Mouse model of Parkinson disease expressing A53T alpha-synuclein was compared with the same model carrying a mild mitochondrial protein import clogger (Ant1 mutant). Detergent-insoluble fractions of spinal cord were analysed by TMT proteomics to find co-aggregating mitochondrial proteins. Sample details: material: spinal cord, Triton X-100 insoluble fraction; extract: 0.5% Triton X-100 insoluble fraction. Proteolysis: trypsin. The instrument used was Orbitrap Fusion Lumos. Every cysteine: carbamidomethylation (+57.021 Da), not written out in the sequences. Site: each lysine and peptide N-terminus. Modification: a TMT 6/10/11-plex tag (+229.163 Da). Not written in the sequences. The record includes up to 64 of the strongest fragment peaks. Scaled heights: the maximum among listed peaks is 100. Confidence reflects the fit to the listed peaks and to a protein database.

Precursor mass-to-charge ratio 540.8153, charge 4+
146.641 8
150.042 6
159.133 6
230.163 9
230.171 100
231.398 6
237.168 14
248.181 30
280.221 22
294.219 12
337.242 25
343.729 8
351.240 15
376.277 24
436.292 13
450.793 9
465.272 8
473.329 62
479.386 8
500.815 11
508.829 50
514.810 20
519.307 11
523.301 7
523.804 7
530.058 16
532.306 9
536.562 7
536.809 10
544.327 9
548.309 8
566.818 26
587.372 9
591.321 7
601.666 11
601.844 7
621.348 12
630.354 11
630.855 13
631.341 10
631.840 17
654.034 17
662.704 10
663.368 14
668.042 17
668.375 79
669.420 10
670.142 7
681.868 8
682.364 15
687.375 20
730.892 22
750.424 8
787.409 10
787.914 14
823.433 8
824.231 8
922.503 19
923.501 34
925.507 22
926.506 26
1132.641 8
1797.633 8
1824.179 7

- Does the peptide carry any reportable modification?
  The answer is no.

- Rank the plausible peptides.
  KNPTESSGNTGRPK
Confidence: confident, 99%

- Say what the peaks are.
  376.28 -> y1 +K, 473.33 -> y2 +P, 237.17 -> y2++, 343.73 -> y4++ +GR, 523.30 -> y8++, 566.82 -> y9++ +S, 631.34 -> y10++ +E, 681.87 -> y11++ +T, 787.41 -> y13++ +NP, 294.22 -> b1++ +K, 351.24 -> b2++ +N, 514.81 -> b5++ +PTE, 601.84 -> b7++ +SS, 630.35 -> b8++ +G, 687.38 -> b9++ +N, 669.42 -> y4-NH3, 621.35 -> b8-H2O++, 536.56 -> prec-NH3++++, 230.17 -> cleaved tag, 523.80 -> y8++ isotope, 536.81 -> prec-NH3++++ isotope, 630.86 -> b8++ isotope, 787.91 -> y13++ isotope

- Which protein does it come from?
  Metabotropic glycine receptor (Gpr158, Q8C419), residues 790 to 803.